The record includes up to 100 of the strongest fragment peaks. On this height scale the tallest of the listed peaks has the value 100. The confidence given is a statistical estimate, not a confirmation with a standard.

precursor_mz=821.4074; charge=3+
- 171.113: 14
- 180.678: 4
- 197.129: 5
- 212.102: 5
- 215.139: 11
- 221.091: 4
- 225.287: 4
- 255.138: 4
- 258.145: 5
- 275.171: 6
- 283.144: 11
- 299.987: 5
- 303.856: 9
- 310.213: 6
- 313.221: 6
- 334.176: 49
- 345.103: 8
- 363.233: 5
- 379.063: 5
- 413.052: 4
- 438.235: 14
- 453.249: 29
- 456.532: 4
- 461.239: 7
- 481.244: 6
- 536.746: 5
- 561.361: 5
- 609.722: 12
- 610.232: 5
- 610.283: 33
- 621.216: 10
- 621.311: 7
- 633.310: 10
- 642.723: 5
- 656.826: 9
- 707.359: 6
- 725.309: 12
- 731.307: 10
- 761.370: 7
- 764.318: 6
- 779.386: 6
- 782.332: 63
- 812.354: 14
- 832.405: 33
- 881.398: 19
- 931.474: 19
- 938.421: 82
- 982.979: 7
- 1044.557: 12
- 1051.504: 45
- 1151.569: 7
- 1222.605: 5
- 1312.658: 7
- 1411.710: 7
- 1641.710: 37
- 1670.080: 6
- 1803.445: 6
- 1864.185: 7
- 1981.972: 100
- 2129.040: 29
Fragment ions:
275.171 → y2
438.235 → y3
610.283 → y5
725.309 → y6
782.332 → y7
881.398 → y8
938.421 → y9
1051.504 → y10
779.386 → y15^2
1981.972 → y19
2129.040 → y20
171.113 → b2
334.176 → b3
481.244 → b4
621.311 → b11^2
656.826 → b12^2
1411.710 → b13
258.145 → y2-NH3
764.318 → y7-H2O
982.979 → y19-NH3^2
453.249 → a4
212.102 → internal-PN
221.091 → internal-GY
345.103 → internal-GN(deam)GD
633.310 → internal-PNVNHA
Rank 1: LGYFPNVNHAQAVIGVGN(deam)GDYQK 0.99
Modifications: deamidation on N18
Elemental formula: C111H164N30O34
Monoisotopic mass: 2461.2026 Da
Precursor error: -0.9 ppm
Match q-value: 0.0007
Organism: Nitrososphaera viennensis
Observed mass: 2461.200 Da
Order not fixed by the main ion series: L1-G2, P5-N8, H9-Q11, G19-D20, Q22-K23

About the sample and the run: The sample comes from Nitrososphaera viennensis EN76. Conditions of this sample: strain: EN76; material: membrane fraction; medium: freshwater medium with ammonium chloride and pyruvate; setting: continuous bioreactor culture; extract: n-dodecyl-beta-D-maltoside solubilised membrane proteins, gel bands. Enzymatic digestion was performed using trypsin. MS/MS acquired on Q Exactive HF. The peak lists were processed by MaxQuant, which moves fragments of known charge to their 1+ m/z.